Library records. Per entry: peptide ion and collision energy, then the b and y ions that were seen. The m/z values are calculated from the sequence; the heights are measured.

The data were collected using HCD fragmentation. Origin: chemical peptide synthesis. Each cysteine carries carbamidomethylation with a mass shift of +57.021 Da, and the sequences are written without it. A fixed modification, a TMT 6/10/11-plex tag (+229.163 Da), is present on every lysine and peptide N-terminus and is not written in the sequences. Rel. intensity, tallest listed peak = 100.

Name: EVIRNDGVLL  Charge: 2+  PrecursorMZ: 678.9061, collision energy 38
132.1019;5 = y1
245.1860;14 = y2
359.2128;16 = b1
421.2583;6 = b5^2
458.2812;19 = b2
478.7718;100 = b6^2
507.2825;26 = b7^2
556.8167;33 = b8^2
571.3653;16 = b3
613.3588;28 = b9^2
786.4468;3 = y7
899.5309;3 = y8
956.5363;4 = b6
998.5993;8 = y9
1013.5577;5 = b7
1112.6261;6 = b8

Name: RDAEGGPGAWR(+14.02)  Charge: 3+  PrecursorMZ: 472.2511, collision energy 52
189.1346;100 = y1
193.6393;26 = b1^2
251.1528;41 = b2^2
286.6713;5 = b3^2
300.6663;4 = y5^2
351.1926;9 = b4^2
375.2139;10 = y2
379.7034;12 = b5^2
386.2713;10 = b1
408.2141;27 = b6^2
446.2510;11 = y3
456.7405;13 = b7^2
501.2982;7 = b2
503.2725;63 = y4
572.3354;3 = b3
600.3253;10 = y5
657.3467;5 = y6
701.3780;4 = b4
714.3682;10 = y7
758.3994;6 = b5
815.4209;14 = b6
912.4736;2 = b7

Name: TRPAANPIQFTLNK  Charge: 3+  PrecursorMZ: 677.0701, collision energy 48
244.1631;4 = b2^2
292.6895;1 = b3^2
328.2081;9 = b4^2
331.2179;8 = b1
363.7266;10 = b5^2
376.2757;45 = y1
420.7481;84 = b6^2
426.2631;1 = y5^2
469.2745;100 = b7^2
487.3190;12 = b2
490.3187;45 = y2
525.8165;15 = b8^2
589.8458;11 = b9^2
603.4027;23 = y3
655.4089;7 = b4
704.4504;16 = y4
726.4460;13 = b5
840.4889;61 = b6
851.5188;8 = y5
937.5417;3 = b7
979.5774;3 = y6
1050.6257;3 = b8
1178.6843;2 = b9

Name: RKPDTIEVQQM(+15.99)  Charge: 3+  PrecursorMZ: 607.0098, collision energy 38
166.0532;27 = y1
294.1118;7 = y2
372.2682;3 = b2^2
386.2713;1 = b1
478.3081;39 = b4^2
528.8319;6 = b5^2
585.3740;10 = b6^2
649.8953;100 = b7^2
699.4294;35 = b8^2
763.4587;47 = b9^2
827.4880;10 = b10^2
1298.7832;3 = b7
1397.8517;1 = b8

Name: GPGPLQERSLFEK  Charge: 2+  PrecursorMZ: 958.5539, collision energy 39
287.1917;83 = b1
376.2757;100 = y1
384.2444;9 = b2
441.2659;39 = b3
504.8056;6 = y6^2
505.3183;30 = y2
532.8062;7 = b8^2
538.3187;4 = b4
576.3221;11 = b9^2
632.8642;10 = b10^2
633.3562;5 = y8^2
651.4027;25 = b5
652.3867;35 = y3
706.3984;10 = b11^2
738.4246;10 = y10^2
765.4708;15 = y4
770.9197;18 = b12^2
779.4613;30 = b6
815.4617;43 = y12^2
852.5028;32 = y5
908.5039;20 = b7
1008.6039;24 = y6
1064.6050;6 = b8
1137.6465;6 = y7
1151.6371;4 = b9
1265.7051;7 = y8
1540.8322;11 = b12